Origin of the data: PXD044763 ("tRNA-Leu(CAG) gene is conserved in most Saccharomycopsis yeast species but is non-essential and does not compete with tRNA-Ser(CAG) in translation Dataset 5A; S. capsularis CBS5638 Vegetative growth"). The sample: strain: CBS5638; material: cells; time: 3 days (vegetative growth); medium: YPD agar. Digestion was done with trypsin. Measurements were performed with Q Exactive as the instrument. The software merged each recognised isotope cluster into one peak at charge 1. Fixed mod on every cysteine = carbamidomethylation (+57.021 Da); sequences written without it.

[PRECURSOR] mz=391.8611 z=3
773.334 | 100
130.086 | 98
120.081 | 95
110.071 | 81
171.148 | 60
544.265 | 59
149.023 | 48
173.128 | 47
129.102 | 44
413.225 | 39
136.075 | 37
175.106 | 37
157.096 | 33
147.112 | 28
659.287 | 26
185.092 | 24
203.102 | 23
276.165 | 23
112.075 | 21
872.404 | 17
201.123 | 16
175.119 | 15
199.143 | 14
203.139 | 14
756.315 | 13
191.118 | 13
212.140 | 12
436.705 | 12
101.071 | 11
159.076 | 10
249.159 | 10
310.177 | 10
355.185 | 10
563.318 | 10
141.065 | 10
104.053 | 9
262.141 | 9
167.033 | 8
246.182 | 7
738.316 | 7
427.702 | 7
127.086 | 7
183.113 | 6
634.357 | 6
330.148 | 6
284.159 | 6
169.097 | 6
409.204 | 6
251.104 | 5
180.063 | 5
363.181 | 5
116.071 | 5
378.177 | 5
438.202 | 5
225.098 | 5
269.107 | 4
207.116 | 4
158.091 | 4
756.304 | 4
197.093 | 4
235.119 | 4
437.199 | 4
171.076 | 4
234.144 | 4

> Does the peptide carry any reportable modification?
No modifications to list.

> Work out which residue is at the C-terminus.
R = arginine.

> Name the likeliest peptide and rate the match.
TTVVNDMHTR
Confidence: 0.99

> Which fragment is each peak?
ion	m/z
immonium M	104.053
immonium H	110.071
y1-NH3	158.091
a2	175.106
y1	175.119
b2-H2O	185.092
b2	203.102
y3²⁺	207.116
y2	276.165
b3-H2O	284.159
y5²⁺	330.148
y3	413.225
y7-H2O²⁺	427.702
y7²⁺	436.705
y4	544.265
y5	659.287
y6-NH3	756.304
y6	773.334
y7	872.404

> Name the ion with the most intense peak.
m/z 773.334: y6, the last 6 residues (NDMHTR), charge 1+.

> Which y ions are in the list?
y1, y2, y3, y4, y5, y6 and y7.